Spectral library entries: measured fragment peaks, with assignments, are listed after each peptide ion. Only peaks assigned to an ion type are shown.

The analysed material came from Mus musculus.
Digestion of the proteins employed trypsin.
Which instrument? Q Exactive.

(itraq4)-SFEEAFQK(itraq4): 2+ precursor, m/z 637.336
101.071 3 imm Q
102.055 2 imm E
120.081 16 imm F
145.109 55 whole tag
201.087 3 int(EA)
204.146 25 a(1)
232.141 51 b(1)
241.082 2 int(EE-H2O)
249.122 2 int(FE-CO)
259.093 7 int(EE)
276.135 3 int(FQ)
277.118 8 int(FE)
291.215 100 y(1)
312.119 3 int(EEA-H2O)
330.129 9 int(EEA)
351.215 11 a(2)
361.199 3 b(2)-H2O
379.210 19 b(2)
401.263 22 y(2)-H2O
402.246 41 y(2)-NH3
406.160 6 int(FEE)
419.274 40 y(2)
477.198 6 int(FEEA)
480.258 20 a(3)
508.253 57 b(3)
566.342 57 y(3)
619.282 4 b(4)-H2O
628.333 10 precursor-H2O++
680.338 3 a(5)
690.321 4 b(5)-H2O
708.333 52 b(5)
748.412 10 y(5)-H2O
766.422 35 y(5)
827.405 6 a(6)
855.401 12 b(6)
877.455 10 y(6)-H2O
895.465 27 y(6)
983.459 6 b(7)
1025.510 3 y(7)-NH3
1042.533 30 y(7)
Posterior probability: 0.99

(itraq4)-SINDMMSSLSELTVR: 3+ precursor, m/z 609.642
102.055 4 imm E
104.053 24 imm M
145.108 11 whole tag
158.092 5 y(1)-NH3
175.119 24 y(1)
232.142 5 b(1)
274.187 4 y(2)
345.224 9 b(2)
358.208 4 y(3)-NH3
375.236 9 y(3)
459.268 8 b(3)
488.319 19 y(4)
574.296 100 b(4)
617.365 16 y(5)
677.338 5 a(5)
704.394 55 y(6)
705.335 50 b(5)
817.477 15 y(7)
836.377 8 b(6)
904.511 14 y(8)
905.397 7 b(7)-H2O
991.541 18 y(9)
992.427 7 b(8)-H2O
Posterior probability: 0.99

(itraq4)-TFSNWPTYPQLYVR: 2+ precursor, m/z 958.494
120.081 3 imm F
136.076 10 imm Y
145.109 21 whole tag
158.092 4 y(1)-NH3
159.092 10 imm W
175.119 30 y(1)
181.097 6 int(PT-H2O)
198.124 4 int(PQ-CO)
199.108 4 int(PT)
218.161 33 a(1)
226.118 34 int(PQ)
246.157 37 b(1)
257.161 7 y(2)-NH3
274.187 5 y(2)
277.154 4 int(LY)
301.129 2 int(NW)
339.202 31 int(PQL)
344.160 7 int(PTY-H2O)
362.171 5 int(PTY)
365.230 6 a(2)
375.214 2 b(2)-H2O
385.187 2 int(WPT)
388.162 2 int(SNW)
389.181 5 int(YPQ)
393.225 13 b(2)
420.224 5 y(3)-NH3
437.250 7 y(3)
452.263 8 a(3)
462.246 25 b(3)-H2O
480.257 15 b(3)
502.266 20 int(YPQL)
550.334 7 y(4)
566.305 12 a(4)
576.290 25 b(4)-H2O
587.282 6 int(PTYPQ)
594.300 67 b(4)
601.333 5 int(PQLYV)
678.392 3 y(5)
700.367 5 int(PTYPQL)
752.385 16 a(5)
758.419 14 y(6)-NH3
775.446 37 y(6)
780.379 14 b(5)
921.484 3 y(7)-NH3
938.509 10 y(7)
1039.555 10 y(8)
1118.596 5 y(9)-H2O
1119.592 8 y(9)-NH3
1136.609 100 y(9)
1305.665 3 y(10)-NH3
1322.688 15 y(10)
1419.699 3 y(11)-NH3
1436.730 7 y(11)
1523.763 7 y(12)
1670.836 4 y(13)
Posterior probability: 0.99

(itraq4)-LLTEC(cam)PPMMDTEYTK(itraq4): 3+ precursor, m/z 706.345
102.055 14 imm E
133.043 22 imm C(cam)
136.076 39 imm Y
145.109 63 whole tag
230.199 9 a(1)
258.193 30 b(1)
291.215 100 y(1)
371.280 28 b(2)
374.252 21 y(2)-H2O
392.265 28 y(2)
454.314 11 b(3)-H2O
555.328 28 y(3)
601.371 25 b(4)
761.399 53 b(5)
785.418 16 y(5)
882.426 11 y(6)-H2O
883.414 22 y(6)-NH3
900.444 14 y(6)
1031.485 11 y(7)
Posterior probability: 0.99